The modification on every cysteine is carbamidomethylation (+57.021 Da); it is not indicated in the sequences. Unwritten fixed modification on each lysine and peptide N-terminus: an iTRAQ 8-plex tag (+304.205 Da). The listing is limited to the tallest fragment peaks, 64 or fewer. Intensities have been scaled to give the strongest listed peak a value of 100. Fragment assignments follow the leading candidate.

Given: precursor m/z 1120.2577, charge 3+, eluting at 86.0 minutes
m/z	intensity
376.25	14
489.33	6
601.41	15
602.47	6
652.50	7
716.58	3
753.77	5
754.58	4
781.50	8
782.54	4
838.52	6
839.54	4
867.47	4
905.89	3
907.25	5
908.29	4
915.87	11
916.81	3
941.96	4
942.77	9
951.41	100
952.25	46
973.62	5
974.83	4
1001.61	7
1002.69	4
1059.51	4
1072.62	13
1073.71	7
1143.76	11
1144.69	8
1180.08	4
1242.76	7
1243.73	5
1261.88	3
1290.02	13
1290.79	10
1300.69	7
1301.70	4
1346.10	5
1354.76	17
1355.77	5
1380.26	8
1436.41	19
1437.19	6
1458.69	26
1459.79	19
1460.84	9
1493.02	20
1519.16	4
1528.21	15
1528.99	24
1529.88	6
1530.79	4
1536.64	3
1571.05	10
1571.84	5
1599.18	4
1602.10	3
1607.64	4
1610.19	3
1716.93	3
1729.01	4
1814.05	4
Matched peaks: 601.41 = y5 | 716.58 = y6 | 915.87 = y15^2 | 951.41 = y16^2 | 1290.02 = y23^2 | 376.25 = b1 | 489.33 = b2 | 652.50 = b3 | 781.50 = b4 | 838.52 = b5 | 1001.61 = b6 | 1072.62 = b7 | 1143.76 = b8 | 1242.76 = b9 | 1458.69 = b11 | 1529.88 = b12 | 1536.64 = b25^2 | 973.62 = a6 | 602.47 = y5 iso1 | 782.54 = b4 iso1 | 839.54 = b5 iso1 | 1002.69 = b6 iso1 | 1073.71 = b7 iso1 | 1144.69 = b8 iso1 | 1243.73 = b9 iso1 | 1459.79 = b11 iso1 | 1530.79 = b12 iso1
Interpretation: ALYEGYAAVTDAPPECFLTLRDTVLLR (confidence 99%)
Calculated monoisotopic mass: 3357.7586 Da
Mass error: -2.2 ppm

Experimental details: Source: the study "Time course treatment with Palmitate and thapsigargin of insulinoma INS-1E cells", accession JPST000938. Sampled organism(s): Rattus rattus. Experimental condition: material: INS-1E insulinoma cells; strain: INS-1E. Digestion: trypsin. The instrument was LTQ Orbitrap Velos, and the fragmentation method was CID. Fragment masses are of low resolution, good to about 0.5 m/z.